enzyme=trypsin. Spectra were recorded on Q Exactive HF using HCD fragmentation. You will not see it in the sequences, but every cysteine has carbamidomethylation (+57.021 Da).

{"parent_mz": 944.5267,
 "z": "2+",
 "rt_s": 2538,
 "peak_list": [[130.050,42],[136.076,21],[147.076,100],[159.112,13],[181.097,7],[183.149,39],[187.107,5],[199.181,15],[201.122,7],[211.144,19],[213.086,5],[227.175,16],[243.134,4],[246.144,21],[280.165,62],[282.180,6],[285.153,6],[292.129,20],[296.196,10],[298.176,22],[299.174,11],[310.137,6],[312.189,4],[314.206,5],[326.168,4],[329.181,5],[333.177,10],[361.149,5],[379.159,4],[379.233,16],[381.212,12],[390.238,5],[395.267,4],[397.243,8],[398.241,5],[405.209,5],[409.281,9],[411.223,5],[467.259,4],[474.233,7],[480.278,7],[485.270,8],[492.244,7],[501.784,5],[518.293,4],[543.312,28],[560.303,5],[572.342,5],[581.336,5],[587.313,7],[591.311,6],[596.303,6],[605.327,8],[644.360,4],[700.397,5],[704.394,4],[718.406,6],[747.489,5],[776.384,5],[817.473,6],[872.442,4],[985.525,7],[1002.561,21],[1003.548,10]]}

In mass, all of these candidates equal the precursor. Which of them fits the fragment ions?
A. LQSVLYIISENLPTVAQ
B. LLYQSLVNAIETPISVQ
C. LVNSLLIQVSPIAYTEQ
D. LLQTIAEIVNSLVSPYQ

Option B: LLYQSLVNAIETPISVQ. Matched b and y fragment ions: 4 for A, 12 for B, 1 for C and 3 for D.

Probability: 99%
Fragment matches: {"130.050": "y1-NH3+", "136.076": "immonium Y", "147.076": "y1+", "159.112": "int. SV-CO", "183.149": "int. PI-CO", "187.107": "int. SV", "199.181": "a2+", "201.122": "int. SL", "211.144": "int. PI", "227.175": "b2+", "243.134": "int. IE", "246.144": "y2+", "280.165": "int. PIS-H2O", "285.153": "int. VNA", "292.129": "int. YQ", "298.176": "int. PIS", "312.189": "int. TPI", "329.181": "int. QSL", "333.177": "y3+", "361.149": "int. YQS-H2O", "379.159": "int. YQS", "390.238": "b3+", "397.243": "int. PISV", "398.241": "int. LVNA", "492.244": "int. LYQS", "518.293": "b4+", "543.312": "y5+", "587.313": "b5-H2O+", "605.327": "b5+", "644.360": "y6+", "700.397": "b6-H2O+", "718.406": "b6+", "817.473": "b7+", "985.525": "b9-NH3+", "1002.561": "b9+"}